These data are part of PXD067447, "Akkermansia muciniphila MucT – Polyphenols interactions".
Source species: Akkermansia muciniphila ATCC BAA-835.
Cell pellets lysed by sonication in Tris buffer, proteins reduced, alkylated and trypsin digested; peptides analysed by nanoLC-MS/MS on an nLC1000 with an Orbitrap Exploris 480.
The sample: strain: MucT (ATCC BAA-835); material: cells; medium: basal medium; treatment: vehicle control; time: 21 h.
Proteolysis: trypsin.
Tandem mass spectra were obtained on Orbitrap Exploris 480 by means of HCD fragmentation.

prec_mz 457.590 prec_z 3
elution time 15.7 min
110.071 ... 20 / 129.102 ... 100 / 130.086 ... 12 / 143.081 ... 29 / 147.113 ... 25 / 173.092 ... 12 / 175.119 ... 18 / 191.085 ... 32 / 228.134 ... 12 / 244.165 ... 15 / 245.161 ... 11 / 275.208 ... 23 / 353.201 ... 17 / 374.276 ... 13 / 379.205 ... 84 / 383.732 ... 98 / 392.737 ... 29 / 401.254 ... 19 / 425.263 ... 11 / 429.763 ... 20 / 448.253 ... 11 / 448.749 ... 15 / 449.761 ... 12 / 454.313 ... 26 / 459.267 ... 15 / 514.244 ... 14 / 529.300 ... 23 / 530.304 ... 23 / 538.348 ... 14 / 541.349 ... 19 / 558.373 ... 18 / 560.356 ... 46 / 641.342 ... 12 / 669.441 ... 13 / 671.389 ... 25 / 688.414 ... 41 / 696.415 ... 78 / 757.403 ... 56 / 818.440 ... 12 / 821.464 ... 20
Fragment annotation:
110.071 immonium H
173.092 a_2
175.119 y_1
353.201 y_9 3+
459.267 y_4
529.300 y_9 2+
530.304 y_5
821.464 y_7
Peptide: AELHVYKANAVR
Match probability: 0.90
Modified residues: none | Calculated monoisotopic mass: 1369.7466 Da | Share of listed intensity explained: 13% | Bond coverage: 5 of 11 | From protein: PDZ domain-containing protein (Amuc_2107, B2UPN8) | Residues: 1441-1452 | Species: Akkermansia muciniphila